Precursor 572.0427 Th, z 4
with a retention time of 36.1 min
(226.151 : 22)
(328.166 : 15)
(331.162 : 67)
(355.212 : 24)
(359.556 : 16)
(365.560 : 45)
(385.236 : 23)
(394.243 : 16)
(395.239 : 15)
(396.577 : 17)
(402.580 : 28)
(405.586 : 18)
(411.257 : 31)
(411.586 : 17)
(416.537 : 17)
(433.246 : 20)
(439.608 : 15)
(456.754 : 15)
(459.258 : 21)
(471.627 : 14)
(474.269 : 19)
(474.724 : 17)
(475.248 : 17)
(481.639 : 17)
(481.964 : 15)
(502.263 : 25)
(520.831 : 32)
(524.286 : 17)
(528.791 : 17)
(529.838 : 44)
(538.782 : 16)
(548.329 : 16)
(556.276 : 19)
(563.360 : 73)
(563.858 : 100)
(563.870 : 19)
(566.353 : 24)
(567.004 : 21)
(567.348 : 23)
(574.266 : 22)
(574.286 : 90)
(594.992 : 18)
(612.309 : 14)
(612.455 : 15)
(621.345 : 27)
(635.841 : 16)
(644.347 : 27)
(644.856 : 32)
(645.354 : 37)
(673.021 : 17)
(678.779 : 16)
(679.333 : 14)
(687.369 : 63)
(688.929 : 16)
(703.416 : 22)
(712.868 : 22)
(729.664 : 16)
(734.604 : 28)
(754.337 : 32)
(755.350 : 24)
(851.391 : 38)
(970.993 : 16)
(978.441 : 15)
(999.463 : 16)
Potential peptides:
1) FPTFKFDDPKFEVIDKPQS	0.90
Mods: none; Backbone bonds with an ion: 7 of 18; Precursor neutral mass: 2284.142 Da
Explained peaks: 331.162 y3, 459.258 y4, 574.286 y5, 687.369 y6, 644.347 y11 2+, 621.345 b5, 612.309 b10 2+, 556.276 y5-H2O, 635.841 y11-NH3 2+, 328.166 b3-H2O, 474.269 PTFK internal, 502.263 PKFE internal, 524.286 TFKF internal

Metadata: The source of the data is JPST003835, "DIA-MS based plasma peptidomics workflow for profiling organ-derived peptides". The origin of the sample is Mus musculus. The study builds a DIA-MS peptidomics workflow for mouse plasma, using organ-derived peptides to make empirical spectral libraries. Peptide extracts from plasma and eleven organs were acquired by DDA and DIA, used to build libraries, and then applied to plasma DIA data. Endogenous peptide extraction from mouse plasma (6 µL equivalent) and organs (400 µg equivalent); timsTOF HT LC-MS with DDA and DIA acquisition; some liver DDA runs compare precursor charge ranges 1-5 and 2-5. Conditions of this sample: material: cerebellum; extract: endogenous peptide extract. Peptides analyzed as is, no protease digest. The measurements were made on timsTOF HT.